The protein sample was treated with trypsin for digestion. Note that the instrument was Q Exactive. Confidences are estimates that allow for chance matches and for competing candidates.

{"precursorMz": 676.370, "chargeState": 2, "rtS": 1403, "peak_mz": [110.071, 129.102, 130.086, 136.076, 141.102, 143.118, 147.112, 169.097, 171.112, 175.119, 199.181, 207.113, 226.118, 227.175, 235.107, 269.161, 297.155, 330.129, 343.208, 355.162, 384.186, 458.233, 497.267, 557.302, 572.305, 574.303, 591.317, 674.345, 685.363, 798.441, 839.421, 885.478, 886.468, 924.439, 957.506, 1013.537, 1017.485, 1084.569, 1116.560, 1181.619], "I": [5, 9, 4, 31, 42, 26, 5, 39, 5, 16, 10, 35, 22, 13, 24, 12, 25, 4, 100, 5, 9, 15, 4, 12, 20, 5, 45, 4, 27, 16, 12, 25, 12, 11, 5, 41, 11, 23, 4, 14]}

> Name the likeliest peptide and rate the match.
AVPAGASLQVDPAR
Estimated probability: 99%

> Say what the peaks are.
141.102 internal PA-CO, 143.118 a2+, 169.097 internal PA, 171.112 b2+, 175.119 y1+, 226.118 internal PAG, 297.155 internal PAGA, 343.208 y3+, 384.186 internal PAGAS, 458.233 y4+, 557.302 y5+, 591.317 y12++, 685.363 y6+, 798.441 y7+, 885.478 y8+, 1013.537 y10+, 1084.569 y11+, 1181.619 y12+

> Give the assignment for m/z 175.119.
The ion observed at m/z 175.119 is y1+. It represents the last residue (R), charge 1+.

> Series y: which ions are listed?
y1, y3, y4, y5, y6, y7, y8, y10, y11 and y12.